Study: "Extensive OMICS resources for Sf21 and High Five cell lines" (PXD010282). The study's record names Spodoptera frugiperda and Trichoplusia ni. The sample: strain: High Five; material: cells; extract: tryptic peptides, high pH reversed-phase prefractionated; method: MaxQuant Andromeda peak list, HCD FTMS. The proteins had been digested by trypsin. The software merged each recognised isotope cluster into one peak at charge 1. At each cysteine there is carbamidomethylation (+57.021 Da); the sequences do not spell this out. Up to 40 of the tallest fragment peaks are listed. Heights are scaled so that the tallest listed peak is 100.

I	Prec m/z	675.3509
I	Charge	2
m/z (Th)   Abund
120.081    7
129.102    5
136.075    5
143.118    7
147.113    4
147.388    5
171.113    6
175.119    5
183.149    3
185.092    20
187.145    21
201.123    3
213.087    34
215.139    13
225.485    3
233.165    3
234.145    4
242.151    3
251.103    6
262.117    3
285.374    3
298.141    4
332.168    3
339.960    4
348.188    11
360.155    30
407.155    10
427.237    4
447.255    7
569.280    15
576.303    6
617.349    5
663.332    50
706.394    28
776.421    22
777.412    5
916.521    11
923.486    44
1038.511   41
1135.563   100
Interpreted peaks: 120.081 = imm F, 129.102 = y1-H2O, 147.113 = y1, 185.092 = int(PD-CO), 187.145 = a2, 201.123 = int(LS), 213.087 = int(PD), 215.139 = b2, 234.145 = y2, 332.168 = y6++, 348.188 = y3, 360.155 = int(PDF), 447.255 = y4, 576.303 = y5, 663.332 = y6, 776.421 = y7, 923.486 = y8, 1038.511 = y9, 1135.563 = y10
Top hit: LTPDFLSEVNSK (prob. 99%)
Elemental formula: C60H96N14O21 | Calculated monoisotopic mass: 1348.6874 Da | Mass error: -0.1 ppm | Source protein: Carboxypeptidase (LOC113493178, A0A7E5VET8) | Location: 350-361